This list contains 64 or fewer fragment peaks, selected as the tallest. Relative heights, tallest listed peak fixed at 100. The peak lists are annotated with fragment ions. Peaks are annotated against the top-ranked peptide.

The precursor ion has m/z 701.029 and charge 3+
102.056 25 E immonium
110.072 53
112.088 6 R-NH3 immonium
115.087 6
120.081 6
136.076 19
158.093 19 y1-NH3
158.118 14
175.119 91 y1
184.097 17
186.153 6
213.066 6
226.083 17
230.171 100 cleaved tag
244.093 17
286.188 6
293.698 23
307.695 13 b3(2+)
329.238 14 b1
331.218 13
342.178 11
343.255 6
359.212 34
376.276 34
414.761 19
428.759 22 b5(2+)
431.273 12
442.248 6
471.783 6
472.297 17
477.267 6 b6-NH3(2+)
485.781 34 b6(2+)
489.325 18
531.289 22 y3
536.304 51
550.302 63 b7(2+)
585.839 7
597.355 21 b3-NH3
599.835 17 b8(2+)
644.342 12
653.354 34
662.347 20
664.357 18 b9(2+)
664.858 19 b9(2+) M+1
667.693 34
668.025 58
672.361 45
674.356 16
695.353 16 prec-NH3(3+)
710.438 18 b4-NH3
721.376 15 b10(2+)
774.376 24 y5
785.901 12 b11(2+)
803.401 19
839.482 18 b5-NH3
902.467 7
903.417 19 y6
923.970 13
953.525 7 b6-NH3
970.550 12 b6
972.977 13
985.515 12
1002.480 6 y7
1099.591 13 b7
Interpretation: [+229.1629]-VRELENEVENEQK[+100.0160]R
Confidence: moderate
Other candidates: none close
Neutral mass: 2100.065 Da

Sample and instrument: The sample originates from Mus musculus. The sample was digested using trypsin. Note that the data were acquired on Q Exactive with HCD fragmentation.